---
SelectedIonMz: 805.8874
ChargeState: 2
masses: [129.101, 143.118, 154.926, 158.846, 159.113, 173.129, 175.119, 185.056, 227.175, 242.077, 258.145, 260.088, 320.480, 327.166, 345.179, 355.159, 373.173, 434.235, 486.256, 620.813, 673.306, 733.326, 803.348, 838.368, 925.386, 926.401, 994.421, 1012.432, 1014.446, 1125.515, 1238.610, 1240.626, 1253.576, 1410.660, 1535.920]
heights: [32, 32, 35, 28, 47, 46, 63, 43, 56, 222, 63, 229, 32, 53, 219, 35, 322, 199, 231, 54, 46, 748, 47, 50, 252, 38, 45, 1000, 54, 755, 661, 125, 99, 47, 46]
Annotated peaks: 175.119 = y1 | 185.056 = b2-H2O | 227.175 = IL internal | 242.077 = b3-H2O | 258.145 = SGI internal | 260.088 = b3 | 345.179 = a4 | 355.159 = b4-H2O | 373.173 = b4 | 434.235 = y4 | 486.256 = b5 | 733.326 = y6-H2O | 838.368 = y7 | 994.421 = y9-H2O | 1012.432 = y9 | 1125.515 = y10 | 1238.610 = y11
Proposed peptide: DSGILLSSSW[Oxidation]DSTAR
Estimated probability: 0.70
Observed mass: 1609.760 Da

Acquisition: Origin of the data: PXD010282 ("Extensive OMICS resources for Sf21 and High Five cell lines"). The study's record names Spodoptera frugiperda and Trichoplusia ni. Sample details: strain: High Five; material: cells; extract: tryptic peptides, high pH reversed-phase prefractionated; method: MaxQuant Andromeda peak list, HCD FTMS. Enzymatic digestion was performed using trypsin. Fragment peaks have been charge-reduced to 1+ wherever their charge could be determined.